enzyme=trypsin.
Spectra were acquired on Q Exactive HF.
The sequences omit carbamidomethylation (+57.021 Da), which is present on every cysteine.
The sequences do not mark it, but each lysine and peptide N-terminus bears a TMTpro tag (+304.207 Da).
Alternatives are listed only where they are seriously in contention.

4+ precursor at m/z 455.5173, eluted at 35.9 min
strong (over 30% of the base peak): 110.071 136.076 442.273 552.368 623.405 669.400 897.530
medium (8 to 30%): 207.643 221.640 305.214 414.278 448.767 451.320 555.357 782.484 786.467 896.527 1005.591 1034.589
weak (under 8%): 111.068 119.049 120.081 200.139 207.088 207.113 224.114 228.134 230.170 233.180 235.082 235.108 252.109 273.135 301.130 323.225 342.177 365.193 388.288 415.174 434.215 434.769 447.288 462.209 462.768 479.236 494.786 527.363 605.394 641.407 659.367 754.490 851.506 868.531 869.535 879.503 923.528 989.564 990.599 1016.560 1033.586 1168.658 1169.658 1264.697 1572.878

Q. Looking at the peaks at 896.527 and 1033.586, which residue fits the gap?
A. Subtraction gives 137.059, which matches the residue mass of histidine (H) (137.059).

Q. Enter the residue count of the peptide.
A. The peptide has 10 residues.

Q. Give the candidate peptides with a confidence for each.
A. HINLNHYATK
Estimated probability: 99%

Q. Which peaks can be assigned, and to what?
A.
110.07,Imm-H
136.08,Imm-Y
200.14,internal IN-CO
207.11,internal YA-CO
221.64,b1^2
224.11,internal NH-CO
228.13,internal IN
235.11,internal YA
252.11,internal NH
273.14,internal HY-CO
301.13,internal HY
305.21,whole tag
342.18,internal NLN
365.19,internal LNH
414.28,a1
415.17,internal NHY
442.27,b1
448.77,b5^2
451.32,y1
479.24,internal NLNH
527.36,a2
552.37,y2
555.36,b2
605.39,y3-H2O
623.41,y3
641.41,a3
669.40,b3
754.49,a4
782.48,b4
786.47,y4
868.53,a5
879.50,b5-NH3
896.53,b5
923.53,y5
1005.59,a6
1016.56,b6-NH3
1033.59,b6
1264.70,y8